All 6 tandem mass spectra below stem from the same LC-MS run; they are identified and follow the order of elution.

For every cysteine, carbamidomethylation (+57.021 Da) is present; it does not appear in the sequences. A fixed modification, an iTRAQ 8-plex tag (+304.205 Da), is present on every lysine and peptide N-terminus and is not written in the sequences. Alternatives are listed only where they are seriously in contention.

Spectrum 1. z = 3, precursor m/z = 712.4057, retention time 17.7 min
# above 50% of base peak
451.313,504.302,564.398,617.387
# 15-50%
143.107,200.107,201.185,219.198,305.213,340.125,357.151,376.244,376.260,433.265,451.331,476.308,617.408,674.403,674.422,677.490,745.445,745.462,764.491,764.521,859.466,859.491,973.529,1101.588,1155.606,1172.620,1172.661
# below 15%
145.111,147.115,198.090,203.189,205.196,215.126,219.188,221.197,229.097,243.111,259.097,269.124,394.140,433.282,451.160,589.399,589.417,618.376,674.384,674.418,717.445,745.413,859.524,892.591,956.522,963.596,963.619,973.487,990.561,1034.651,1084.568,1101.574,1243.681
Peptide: AGAIGANNQAAQSILK
Estimated probability: 0.99
Molecular formula: C78[13C]14H159N27[15N]2O28 | Calculated monoisotopic mass: 2134.2320 Da | Bonds covered: 15 of 15
Annotated peaks: y1 = 451.313; y2 = 564.398; y3 = 677.490; y4 = 764.521; y5 = 892.591; y6 = 963.619; y7 = 1034.651; b1 = 376.244; b2 = 433.265; b3 = 504.302; b4 = 617.387; b5 = 674.418; b6 = 745.445; b7 = 859.491; b8 = 973.529; b9 = 1101.588; b10 = 1172.620; b11 = 1243.681; b8-NH3 = 956.522; b9-NH3 = 1084.568; b10-NH3 = 1155.606; a3 = 476.308; int(NNQ) = 357.151; intact tag = 305.213

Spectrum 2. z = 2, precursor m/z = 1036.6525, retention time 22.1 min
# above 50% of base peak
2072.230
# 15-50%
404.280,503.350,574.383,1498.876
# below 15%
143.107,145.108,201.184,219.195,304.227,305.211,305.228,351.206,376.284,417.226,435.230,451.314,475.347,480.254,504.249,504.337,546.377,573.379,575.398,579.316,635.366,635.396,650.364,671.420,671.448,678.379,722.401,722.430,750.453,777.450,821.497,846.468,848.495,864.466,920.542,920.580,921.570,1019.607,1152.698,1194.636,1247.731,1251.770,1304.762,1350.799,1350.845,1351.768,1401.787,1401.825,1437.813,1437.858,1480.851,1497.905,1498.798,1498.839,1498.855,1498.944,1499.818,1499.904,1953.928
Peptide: VVAPPGVEVVVSPSK
Estimated probability: 0.99
Molecular formula: C81[13C]14H162N22[15N]2O26 | Calculated monoisotopic mass: 2071.2503 Da | Bonds covered: 11 of 14
Annotated peaks: y1 = 451.314; y3 = 635.396; y4 = 722.430; y5 = 821.497; y6 = 920.580; y9 = 1247.731; y10 = 1304.762; y11 = 1401.825; y12 = 1498.876; b1 = 404.280; b2 = 503.350; b3 = 574.383; b4 = 671.448; b9 = 1152.698; b10 = 1251.770; b11 = 1350.845; b12 = 1437.858; y12-H2O = 1480.851; a1 = 376.284; a2 = 475.347; int(PPGVEV) = 579.316; intact tag = 305.211

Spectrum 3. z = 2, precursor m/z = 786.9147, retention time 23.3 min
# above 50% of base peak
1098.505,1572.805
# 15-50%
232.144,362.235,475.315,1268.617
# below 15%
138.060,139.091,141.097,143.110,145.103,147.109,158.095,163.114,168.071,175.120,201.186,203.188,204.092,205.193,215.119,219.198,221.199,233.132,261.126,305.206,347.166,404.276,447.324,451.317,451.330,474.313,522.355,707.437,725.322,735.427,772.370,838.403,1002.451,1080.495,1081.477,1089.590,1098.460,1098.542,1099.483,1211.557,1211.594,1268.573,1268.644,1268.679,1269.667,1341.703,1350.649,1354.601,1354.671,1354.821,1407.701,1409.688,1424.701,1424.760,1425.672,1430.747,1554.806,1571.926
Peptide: GIPYLNTYDGR
Estimated probability: 0.99
Molecular formula: C64[13C]7H109N18[15N]O21 | Calculated monoisotopic mass: 1571.8251 Da | Bonds covered: 7 of 10
Annotated peaks: y1 = 175.120; y2 = 232.144; y3 = 347.166; y6 = 725.322; y7 = 838.403; y9 = 1098.505; y10 = 1211.594; b1 = 362.235; b2 = 475.315; b4 = 735.427; b9 = 1341.703; y1-NH3 = 158.095; y9-H2O = 1080.495; y9-NH3 = 1081.477; a2 = 447.324; a4 = 707.437

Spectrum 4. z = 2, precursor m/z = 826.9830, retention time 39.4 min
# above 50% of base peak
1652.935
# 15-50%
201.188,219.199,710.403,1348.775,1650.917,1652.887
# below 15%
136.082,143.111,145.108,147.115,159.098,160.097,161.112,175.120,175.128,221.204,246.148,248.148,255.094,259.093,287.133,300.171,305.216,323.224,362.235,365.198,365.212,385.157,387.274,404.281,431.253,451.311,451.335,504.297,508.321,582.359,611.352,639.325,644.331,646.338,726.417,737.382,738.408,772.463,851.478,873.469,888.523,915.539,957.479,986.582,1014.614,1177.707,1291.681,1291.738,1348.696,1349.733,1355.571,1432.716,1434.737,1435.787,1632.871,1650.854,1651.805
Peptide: GNYVISLSQLVR
Estimated probability: 0.90
Molecular formula: C67[13C]7H125N20[15N]O21 | Calculated monoisotopic mass: 1651.9564 Da | Bonds covered: 7 of 11
Annotated peaks: y1 = 175.120; y3 = 387.274; y9 = 1014.614; y10 = 1177.707; y11 = 1291.738; b1 = 362.235; b4 = 738.408; b5 = 851.478; a3 = 611.352

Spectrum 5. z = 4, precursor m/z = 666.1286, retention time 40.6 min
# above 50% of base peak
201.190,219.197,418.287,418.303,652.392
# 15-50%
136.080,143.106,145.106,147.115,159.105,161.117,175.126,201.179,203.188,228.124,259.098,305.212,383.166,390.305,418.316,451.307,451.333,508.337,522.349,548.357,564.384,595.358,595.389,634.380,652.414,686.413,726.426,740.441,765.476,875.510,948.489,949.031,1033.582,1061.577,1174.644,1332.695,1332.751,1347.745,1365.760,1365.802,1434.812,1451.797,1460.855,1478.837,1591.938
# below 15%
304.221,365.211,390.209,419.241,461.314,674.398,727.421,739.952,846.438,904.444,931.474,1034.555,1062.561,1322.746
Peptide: IPPDNRVPATIITGFLGSGK
Estimated probability: 0.90
Molecular formula: C107[13C]14H201N31[15N]2O33 | Calculated monoisotopic mass: 2660.5475 Da | Bonds covered: 11 of 19
Annotated peaks: y1 = 451.307; y2 = 508.337; y3 = 595.358; y4 = 652.392; y5 = 765.476; b1 = 418.303; b4 = 727.421; b10 = 1365.760; b11 = 1478.837; b12 = 1591.938; b14^2 = 875.510; b15^2 = 949.031; y4-H2O = 634.380; y12-NH3^2 = 726.426; b10-H2O = 1347.745; b10-H2O^2 = 674.398; b11-H2O = 1460.855; a1 = 390.305; intact tag = 305.212

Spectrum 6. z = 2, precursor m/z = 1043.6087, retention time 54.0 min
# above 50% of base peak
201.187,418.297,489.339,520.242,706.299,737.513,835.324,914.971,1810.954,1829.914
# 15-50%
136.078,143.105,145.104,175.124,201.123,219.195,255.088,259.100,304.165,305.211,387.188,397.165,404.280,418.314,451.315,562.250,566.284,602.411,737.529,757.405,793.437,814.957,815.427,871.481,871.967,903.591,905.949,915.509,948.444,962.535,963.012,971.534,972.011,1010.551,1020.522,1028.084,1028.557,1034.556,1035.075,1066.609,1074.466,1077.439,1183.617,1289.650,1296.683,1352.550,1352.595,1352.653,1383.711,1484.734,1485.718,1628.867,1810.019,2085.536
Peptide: LALTSLYSLESTISQR
Estimated probability: 0.90
Molecular formula: C85[13C]7H156N23[15N]O30 | Calculated monoisotopic mass: 2085.1624 Da | Bonds covered: 7 of 15
Annotated peaks: y9 = 1020.522; y10 = 1183.617; y11 = 1296.683; y12 = 1383.711; y13 = 1484.734; b1 = 418.297; b2 = 489.339; b3 = 602.411; b6 = 903.591; p-NH3^2 = 1035.075; imm(Y) = 136.078; intact tag = 305.211

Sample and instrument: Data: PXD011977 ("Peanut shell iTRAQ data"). The analysed material came from Arachis hypogaea. Recorded for this sample: run type: fraction series; material: shell; extract: high-pH reversed-phase peptide fraction; itraq channels: mixed treatment conditions. The digest was prepared with trypsin. Data were collected on TripleTOF 5600.